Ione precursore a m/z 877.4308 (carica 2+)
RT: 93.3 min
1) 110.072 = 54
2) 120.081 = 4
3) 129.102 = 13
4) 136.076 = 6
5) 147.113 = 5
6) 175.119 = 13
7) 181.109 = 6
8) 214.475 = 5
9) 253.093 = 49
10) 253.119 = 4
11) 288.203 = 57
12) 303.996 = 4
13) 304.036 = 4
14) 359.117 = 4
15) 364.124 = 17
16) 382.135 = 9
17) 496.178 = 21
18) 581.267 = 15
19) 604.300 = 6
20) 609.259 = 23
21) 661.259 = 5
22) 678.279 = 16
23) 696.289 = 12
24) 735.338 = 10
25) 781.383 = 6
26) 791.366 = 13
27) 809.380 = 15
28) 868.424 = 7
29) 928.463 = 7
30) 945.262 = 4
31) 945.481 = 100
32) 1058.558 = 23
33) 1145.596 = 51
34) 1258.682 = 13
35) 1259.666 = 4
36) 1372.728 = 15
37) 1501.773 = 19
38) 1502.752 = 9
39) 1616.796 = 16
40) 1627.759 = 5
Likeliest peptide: HDENLSLPIMSNDIR
Match confidence: very high, 99%
PTMs: none
Elemental formula: C73H120N22O26S
Explained intensity: 88%
Species: Helicobacter cinaedi
Observed mass: 1752.847 Da
Labelled peaks:
- immonium H, 110.07
- y1+, 175.12
- b2+, 253.09
- y2+, 288.20
- int. DEN, 359.12
- b3-H2O+, 364.12
- b3+, 382.14
- b4+, 496.18
- a5+, 581.27
- y5+, 604.30
- b5+, 609.26
- b6-H2O+, 678.28
- b6+, 696.29
- y6+, 735.34
- b14-H2O++, 781.38
- b7-H2O+, 791.37
- b7+, 809.38
- prec-H2O++, 868.42
- y8-NH3+, 928.46
- y8+, 945.48
- y9+, 1058.56
- y10+, 1145.60
- y11+, 1258.68
- y12+, 1372.73
- y13+, 1501.77
- y14+, 1616.80

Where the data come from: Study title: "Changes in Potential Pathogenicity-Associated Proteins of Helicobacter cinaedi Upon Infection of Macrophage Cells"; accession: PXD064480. Biological source: Helicobacter cinaedi CCUG 18818 = ATCC BAA-847. The sample: strain: ATCC BAA-847. The peptides come from proteins digested with trypsin. Spectra were acquired on Q Exactive HF.